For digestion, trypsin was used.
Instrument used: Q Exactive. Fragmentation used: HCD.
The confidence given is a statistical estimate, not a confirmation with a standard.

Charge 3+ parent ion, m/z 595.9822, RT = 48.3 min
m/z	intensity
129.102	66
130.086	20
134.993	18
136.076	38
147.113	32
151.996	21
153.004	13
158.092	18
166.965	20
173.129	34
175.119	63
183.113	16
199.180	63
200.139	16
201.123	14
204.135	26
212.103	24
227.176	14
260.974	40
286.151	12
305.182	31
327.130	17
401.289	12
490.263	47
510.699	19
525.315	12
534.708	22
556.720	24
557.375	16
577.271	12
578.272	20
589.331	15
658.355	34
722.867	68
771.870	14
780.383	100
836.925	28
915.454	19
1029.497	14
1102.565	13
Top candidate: LLDEGRAGENC[+71.0371]GVLLR
Match confidence: more likely than not, 70%
Measured neutral mass: 1784.925 Da
Fragment matches:
ion	m/z
y14(2+)	780.383
y13(2+)	722.867
y1	175.119
a2	199.180
y12(2+)	658.355
y15(2+)	836.925
y1-NH3	158.092
y5	557.375
y14-NH3(2+)	771.870
b2	227.176
y10	1102.565
y3	401.289